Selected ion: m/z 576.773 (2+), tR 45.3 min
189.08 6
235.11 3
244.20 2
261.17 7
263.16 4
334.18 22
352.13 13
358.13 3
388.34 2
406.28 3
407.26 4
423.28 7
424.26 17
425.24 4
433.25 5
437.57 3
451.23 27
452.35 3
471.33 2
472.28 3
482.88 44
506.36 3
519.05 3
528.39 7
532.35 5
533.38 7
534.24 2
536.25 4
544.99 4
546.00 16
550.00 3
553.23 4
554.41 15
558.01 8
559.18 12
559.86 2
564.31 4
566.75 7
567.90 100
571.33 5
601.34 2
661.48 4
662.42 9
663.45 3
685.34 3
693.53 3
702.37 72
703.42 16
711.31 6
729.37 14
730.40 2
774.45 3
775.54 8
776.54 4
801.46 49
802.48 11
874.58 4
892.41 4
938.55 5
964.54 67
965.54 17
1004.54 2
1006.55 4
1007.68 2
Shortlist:
- STYVMFYNK: 99%
Molecular formula: C54H77N11O15S
Calculated monoisotopic mass: 1151.5321 Da
Backbone bonds with an ion: 7 of 8
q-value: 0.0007
Taxon: Butyrivibrio fibrisolvens
Precursor neutral mass: 1151.531 Da
Assignments: 189.08 -> b2, 244.20 -> y2-NH3, 261.17 -> y2, 334.18 -> b3-H2O, 352.13 -> b3, 406.28 -> y3-H2O, 407.26 -> y3-NH3, 423.28 -> a4, 424.26 -> y3, 425.24 -> y3 iso1, 433.25 -> b4-H2O, 451.23 -> b4, 452.35 -> b4 iso1, 482.88 -> y7++, 564.31 -> b5-H2O, 567.90 -> precursor-H2O++, 571.33 -> y4, 685.34 -> y5-NH3, 702.37 -> y5, 703.42 -> y5 iso1, 711.31 -> b6-H2O, 729.37 -> b6, 730.40 -> b6 iso1, 801.46 -> y6, 802.48 -> y6 iso1, 892.41 -> b7, 964.54 -> y7, 965.54 -> y7 iso1, 1006.55 -> b8, 1007.68 -> b8 iso1

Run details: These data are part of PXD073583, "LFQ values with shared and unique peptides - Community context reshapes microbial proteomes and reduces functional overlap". Sample details: medium: YCFA medium. Proteins were subjected to digestion with trypsin. Dissociation method: CID. Fragments were measured at unit resolution, so match them within 0.5 m/z.